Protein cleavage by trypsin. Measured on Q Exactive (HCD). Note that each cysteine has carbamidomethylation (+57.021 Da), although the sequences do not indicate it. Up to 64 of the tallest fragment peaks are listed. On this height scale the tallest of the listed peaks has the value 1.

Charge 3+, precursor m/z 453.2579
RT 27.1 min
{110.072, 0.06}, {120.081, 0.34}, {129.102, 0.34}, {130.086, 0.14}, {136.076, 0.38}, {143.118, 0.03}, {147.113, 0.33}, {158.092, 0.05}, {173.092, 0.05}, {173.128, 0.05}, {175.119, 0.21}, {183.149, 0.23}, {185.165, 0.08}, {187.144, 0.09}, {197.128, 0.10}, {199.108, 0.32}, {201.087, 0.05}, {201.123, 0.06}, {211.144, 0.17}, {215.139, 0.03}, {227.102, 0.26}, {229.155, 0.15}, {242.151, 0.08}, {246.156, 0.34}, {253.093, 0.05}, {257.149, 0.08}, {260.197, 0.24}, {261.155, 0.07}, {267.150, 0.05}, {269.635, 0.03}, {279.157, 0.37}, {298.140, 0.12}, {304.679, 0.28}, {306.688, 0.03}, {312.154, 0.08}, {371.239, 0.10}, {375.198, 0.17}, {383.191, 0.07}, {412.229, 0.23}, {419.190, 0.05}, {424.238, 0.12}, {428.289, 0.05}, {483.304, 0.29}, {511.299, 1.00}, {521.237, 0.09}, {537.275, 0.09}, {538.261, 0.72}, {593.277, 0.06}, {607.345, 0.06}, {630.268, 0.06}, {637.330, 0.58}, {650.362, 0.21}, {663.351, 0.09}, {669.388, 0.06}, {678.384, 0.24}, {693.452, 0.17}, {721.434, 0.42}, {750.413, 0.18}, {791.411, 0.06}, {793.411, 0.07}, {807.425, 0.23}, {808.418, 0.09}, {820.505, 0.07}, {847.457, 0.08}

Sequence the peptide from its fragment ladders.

Precursor m/z 453.2579, charge 3+, neutral mass 1356.752 Da.

y series | from C-terminus | start H2O + H+ (19.018):
y1 175.119: +156.101 = R
y2 246.156: +71.037 = A
y3 375.198: +129.042 = E
y4 538.261: +163.063 = Y
y5 637.330: +99.069 = V
y6 750.413: +113.083 = L/I
Final y -> MH+: 607.35 = residues left unassigned

The b series goes from the N-terminus, and its starting value is a proton (1.007):
b(n) 412.229: +411.222 = residues left unassigned
b(n) 511.299: +99.070 = V
b(n) 721.434: +210.135 = a gap that could be L/I + P
b(n) 820.505: +99.071 = V

b 511.299 plus y 750.413 differs from the neutral mass plus two protons by 97.05 = P

These steps get as far as <411.222>VPLVYEAR, leaving the gaps open. L = Leu or Ile.

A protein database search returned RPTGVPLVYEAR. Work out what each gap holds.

RPTG accounts for the 411.222 gap (calc. 411.223).
The whole peptide comes to 1356.751 Da, against 1356.752 measured.

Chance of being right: 99%
Fragment assignments: 136.076 -> immonium Y, 158.092 -> y1-NH3+, 173.092 -> internal EA-CO, 175.119 -> y1+, 183.149 -> internal PL-CO, 197.128 -> internal VP, 199.108 -> internal PT, 201.087 -> internal EA, 211.144 -> internal PL, 246.156 -> y2+, 269.635 -> y4++, 304.679 -> b6++, 375.198 -> y3+, 412.229 -> b4+, 424.238 -> y7++, 483.304 -> a5+, 511.299 -> b5+, 521.237 -> y4-NH3+, 538.261 -> y4+, 637.330 -> y5+, 721.434 -> b7+, 750.413 -> y6+, 820.505 -> b8+